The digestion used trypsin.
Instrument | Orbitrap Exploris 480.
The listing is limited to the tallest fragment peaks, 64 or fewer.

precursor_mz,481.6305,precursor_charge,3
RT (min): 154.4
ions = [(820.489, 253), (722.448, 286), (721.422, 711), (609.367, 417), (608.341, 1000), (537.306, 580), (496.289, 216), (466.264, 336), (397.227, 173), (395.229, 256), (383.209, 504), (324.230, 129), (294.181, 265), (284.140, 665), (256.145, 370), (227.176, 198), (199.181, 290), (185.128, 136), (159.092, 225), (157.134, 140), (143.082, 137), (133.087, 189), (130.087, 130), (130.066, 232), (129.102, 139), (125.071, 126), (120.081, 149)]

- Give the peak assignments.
  120.081	F immonium
129.102	y1-H2O
130.087	y1-NH3
143.082	internal AA
157.134	internal LA-CO
159.092	W immonium
185.128	internal LA
199.181	a2
227.176	b2
256.145	internal PW-CO
284.140	internal PW
294.181	y2
324.230	internal LLP
383.209	internal PWV
395.229	y3
466.264	y4
496.289	internal LPWV
537.306	y5
608.341	y6
721.422	y7
722.448	b6
820.489	y8

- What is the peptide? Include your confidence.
  1. ILLPWVLAAATFK	0.99

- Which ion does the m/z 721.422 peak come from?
  m/z: 721.422 | Ion: y7 | Description: the last 7 residues (LAAATFK), charge 1+

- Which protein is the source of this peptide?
  MICOS complex subunit MIC27 (MIC27, P50945), residues 150 to 162.